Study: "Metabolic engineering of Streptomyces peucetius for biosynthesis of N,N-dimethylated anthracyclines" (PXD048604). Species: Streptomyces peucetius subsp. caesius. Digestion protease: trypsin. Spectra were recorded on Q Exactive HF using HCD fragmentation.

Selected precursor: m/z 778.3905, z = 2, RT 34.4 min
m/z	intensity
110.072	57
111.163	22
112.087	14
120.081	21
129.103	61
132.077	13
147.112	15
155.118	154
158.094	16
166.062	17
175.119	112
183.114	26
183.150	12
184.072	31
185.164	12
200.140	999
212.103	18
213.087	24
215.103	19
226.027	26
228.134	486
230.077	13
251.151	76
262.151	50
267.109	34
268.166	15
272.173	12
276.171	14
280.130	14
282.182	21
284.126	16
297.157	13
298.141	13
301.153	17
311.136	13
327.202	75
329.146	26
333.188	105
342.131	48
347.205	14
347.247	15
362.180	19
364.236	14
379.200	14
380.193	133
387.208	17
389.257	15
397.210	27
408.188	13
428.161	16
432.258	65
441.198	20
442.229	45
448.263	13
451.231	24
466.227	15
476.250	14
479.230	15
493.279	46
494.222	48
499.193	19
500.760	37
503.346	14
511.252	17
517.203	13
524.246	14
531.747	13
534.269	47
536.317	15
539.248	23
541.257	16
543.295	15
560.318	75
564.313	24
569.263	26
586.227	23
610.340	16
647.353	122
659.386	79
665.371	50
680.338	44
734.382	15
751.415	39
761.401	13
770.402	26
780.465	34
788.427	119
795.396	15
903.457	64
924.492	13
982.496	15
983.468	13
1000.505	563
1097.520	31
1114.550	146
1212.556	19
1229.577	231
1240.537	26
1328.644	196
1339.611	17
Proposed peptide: (cam)-GIVDNPDEVQVASR
Probability correct: 0.70
Next best: other (0.30)
Observed mass: 1554.766 Da
Annotated peaks: y1 175.119, y2 262.151, y3 333.188, y4 432.258, y5 560.318, y6 659.386, y7 788.427, y8 903.457, y9 1000.505, y9^2 500.760, y10 1114.550, y11 1229.577, y12 1328.644, b2 228.134, b3 327.202, b4 442.229, y1-NH3 158.094, y9-H2O 982.496, y10-NH3 1097.520, y11-NH3 1212.556, b5-NH3 539.248, a2 200.140, internal-NP 212.103, internal-PD 213.087, internal-VD 215.103, internal-DN 230.077, internal-VDN 329.146, internal-PDE 342.131, internal-PDEV 441.198, immonium R-NH3 112.087